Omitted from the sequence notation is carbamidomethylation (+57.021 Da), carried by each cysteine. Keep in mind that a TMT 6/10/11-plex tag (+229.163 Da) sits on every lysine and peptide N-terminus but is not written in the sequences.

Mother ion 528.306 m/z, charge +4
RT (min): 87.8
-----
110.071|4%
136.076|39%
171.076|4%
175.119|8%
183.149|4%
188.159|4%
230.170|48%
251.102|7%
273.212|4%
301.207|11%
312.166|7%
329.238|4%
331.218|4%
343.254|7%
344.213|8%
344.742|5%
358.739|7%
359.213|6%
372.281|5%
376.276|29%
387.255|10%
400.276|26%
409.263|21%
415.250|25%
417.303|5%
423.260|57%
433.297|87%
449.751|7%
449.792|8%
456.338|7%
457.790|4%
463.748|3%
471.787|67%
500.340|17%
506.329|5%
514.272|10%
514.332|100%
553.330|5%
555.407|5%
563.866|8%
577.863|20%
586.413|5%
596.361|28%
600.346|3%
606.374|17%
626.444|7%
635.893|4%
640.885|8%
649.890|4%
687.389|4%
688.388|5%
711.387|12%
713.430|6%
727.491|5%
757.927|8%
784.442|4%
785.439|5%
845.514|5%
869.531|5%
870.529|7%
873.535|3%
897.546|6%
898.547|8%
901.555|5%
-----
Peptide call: EKEPIVGSTDYGK (confidence 0.99)
Molecular formula: C86[13C]12H159N18[15N]3O29
Theoretical neutral mass: 2109.1926 Da
Share of listed intensity explained: 51%
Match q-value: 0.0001
Protein: Spectrin alpha chain, non-erythrocytic 1 (SPTAN1, A0A0B8RZ36)
Neutral mass: 2109.195 Da
Residues whose order the peaks leave open: I5-V6
Fragment assignments: immonium Y (136.076), tag ion (230.170), a1 (331.218), b2^2 (358.739), b1 (359.213), y1 (376.276), b3^2 (423.260), y2 (433.297), b4^2 (471.787), b6^2 (577.863), y3 (596.361), b7^2 (606.374), b8-H2O^2 (640.885), b8^2 (649.890), y4 (711.387), b10^2 (757.927), b3 (845.514)

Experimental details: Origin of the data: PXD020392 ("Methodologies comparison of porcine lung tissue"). Biological source: Sus scrofa domesticus. Sample details: material: lung tissue; tmt mix: control and hydrogen sulfide inhalation lung samples; fraction: fraction 4. The proteins were cleaved with trypsin. Acquisition: HCD on Orbitrap Fusion Lumos.